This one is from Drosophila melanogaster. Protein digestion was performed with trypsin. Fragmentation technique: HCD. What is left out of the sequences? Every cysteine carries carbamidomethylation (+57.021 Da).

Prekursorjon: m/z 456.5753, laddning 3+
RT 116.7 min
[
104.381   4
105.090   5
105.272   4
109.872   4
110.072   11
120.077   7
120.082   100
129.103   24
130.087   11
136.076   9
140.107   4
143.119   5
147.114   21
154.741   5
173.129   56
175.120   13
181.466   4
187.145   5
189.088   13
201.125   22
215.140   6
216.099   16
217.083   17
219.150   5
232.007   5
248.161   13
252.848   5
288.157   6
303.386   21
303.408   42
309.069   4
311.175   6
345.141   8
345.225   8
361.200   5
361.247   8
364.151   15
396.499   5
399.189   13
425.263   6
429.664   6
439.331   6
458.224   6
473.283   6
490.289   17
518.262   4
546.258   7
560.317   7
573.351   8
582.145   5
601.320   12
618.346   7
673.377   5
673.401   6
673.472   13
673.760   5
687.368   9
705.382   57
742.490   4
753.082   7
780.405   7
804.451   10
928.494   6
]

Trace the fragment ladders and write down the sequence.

Precursor record: m/z 456.5753 | charge 3+ | neutral mass 1366.704 Da.

y-ion series, C-terminus onward, starting at 19.018 (water plus a proton):
y1 147.114: +128.096 = K
y2 248.161: +101.047 = T
y3 361.247: +113.086 = L/I
y4 490.289: +129.042 = E
y5 618.346: +128.057 = Q
y6 705.382: +87.036 = S
y7 804.451: +99.069 = V
Remaining mass between the last y ion and MH+: 563.26 = an unassigned stretch

For the b series, read from the N-terminus and start from a proton (1.007):
b2 201.125: +200.118 = a gap that may be L/I + S, or T + V (this step gives no order)
b3 288.157: +87.032 = S

Given the precursor mass, the b ion at 288.157 and the y ion at 804.451 break bonds that are 276.11 apart: a gap that may be E + F (this step gives no order)

These steps get as far as <gap 200.118>S<gap 276.11>VSQELTK, leaving the gaps open. Leu and Ile weigh the same, so both are written L.

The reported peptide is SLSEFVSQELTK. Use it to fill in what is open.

Gap 200.118 -> SL (200.116)
Gap 276.11 -> EF (276.111)
Calculated mass 1366.698 Da; observed 1366.704 Da.

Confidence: 99%
Fragment matches: 120.082 = Imm-F, 129.103 = y1-H2O, 130.087 = y1-NH3, 147.114 = y1, 173.129 = a2, 187.145 = internal LT-CO, 189.088 = internal SE-CO, 201.125 = b2, 215.140 = internal LT, 216.099 = internal SQ, 217.083 = internal SE, 248.161 = y2, 288.157 = b3, 345.141 = internal SQE, 361.247 = y3, 364.151 = internal SEF, 399.189 = b4-H2O, 458.224 = internal SQEL, 490.289 = y4, 546.258 = b5-H2O, 601.320 = y5-NH3, 618.346 = y5, 687.368 = y6-H2O, 705.382 = y6, 804.451 = y7